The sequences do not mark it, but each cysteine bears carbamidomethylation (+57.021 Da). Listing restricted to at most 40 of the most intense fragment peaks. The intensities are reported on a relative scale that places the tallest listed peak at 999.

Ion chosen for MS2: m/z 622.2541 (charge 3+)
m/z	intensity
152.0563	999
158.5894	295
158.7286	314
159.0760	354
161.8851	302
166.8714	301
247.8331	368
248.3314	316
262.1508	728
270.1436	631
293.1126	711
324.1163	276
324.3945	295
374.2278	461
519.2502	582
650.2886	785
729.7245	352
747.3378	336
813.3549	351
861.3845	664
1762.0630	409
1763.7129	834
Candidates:
1. DAYEQAMNEYMESQR, tentative
Fragment ions:
m/z 159.08: a2+
m/z 519.25: y4+
m/z 650.29: y5+
m/z 813.35: y6+

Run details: organism=Caenorhabditis elegans. Conditions of this sample: material: whole worm lysate, RNA bait pulldown; time: gravid adult; medium: NGM plates with E. coli HB101. The peptides result from digestion with trypsin. Data were collected on Q Exactive. Fragment m/z values are singly charged equivalents where a charge could be assigned, and as recorded otherwise.